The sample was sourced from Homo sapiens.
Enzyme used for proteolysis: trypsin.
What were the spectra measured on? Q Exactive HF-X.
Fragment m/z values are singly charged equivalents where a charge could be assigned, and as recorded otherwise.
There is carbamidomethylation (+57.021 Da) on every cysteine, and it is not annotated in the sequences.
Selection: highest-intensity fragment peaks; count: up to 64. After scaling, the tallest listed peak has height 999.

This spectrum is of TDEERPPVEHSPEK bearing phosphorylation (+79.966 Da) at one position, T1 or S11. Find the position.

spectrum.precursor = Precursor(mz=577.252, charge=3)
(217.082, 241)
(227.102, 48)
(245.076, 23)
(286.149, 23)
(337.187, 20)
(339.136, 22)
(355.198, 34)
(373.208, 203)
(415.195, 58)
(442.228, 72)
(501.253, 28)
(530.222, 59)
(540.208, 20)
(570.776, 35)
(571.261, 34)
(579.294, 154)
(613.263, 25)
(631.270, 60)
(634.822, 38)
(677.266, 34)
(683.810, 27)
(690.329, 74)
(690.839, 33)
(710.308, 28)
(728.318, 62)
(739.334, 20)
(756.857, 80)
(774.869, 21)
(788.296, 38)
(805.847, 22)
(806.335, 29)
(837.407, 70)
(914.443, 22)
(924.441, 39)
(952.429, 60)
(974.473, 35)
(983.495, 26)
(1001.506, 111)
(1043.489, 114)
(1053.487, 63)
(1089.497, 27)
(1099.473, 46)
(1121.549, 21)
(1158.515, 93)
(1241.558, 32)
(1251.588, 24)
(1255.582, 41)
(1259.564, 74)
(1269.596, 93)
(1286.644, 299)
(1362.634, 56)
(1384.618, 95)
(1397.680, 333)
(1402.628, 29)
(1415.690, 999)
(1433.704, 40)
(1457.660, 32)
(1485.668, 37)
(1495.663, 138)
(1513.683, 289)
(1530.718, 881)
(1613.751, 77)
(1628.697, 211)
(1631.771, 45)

Checked against b2 at 217.082, y12 at 1513.683 and y13 at 1628.697: S11 fits, no fit for T1. TDEERPPVEHS[Phospho]PEK, modified at S11.

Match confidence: 99%
Fragment matches:
1415.690  y12-H3PO4
1530.718  y13-H3PO4
1286.644  y11-H3PO4
1513.683  y12
217.082  b2
1628.697  y13
373.208  y3
579.294  y5-H3PO4
1495.663  y12-H2O
1001.506  y9-H3PO4
1384.618  y11
1259.564  b11-H3PO4
442.228  y4-H3PO4
1053.487  b9
728.318  b6
631.270  b5
530.222  internal-DEER
415.195  internal-EER
227.102  internal-PE
1099.473  y9
1255.582  y10
924.441  b8
788.296  y6-H2O
1485.668  b13-H3PO4
355.198  y3-H2O
677.266  y5
806.335  y13-NH3^2
501.253  y9-H3PO4^2
710.308  b6-H2O
683.810  y11-H2O^2
613.263  b5-H2O
245.076  internal-DE
286.149  internal-ER
339.136  y5^2
805.847  y13-H2O^2
540.208  y4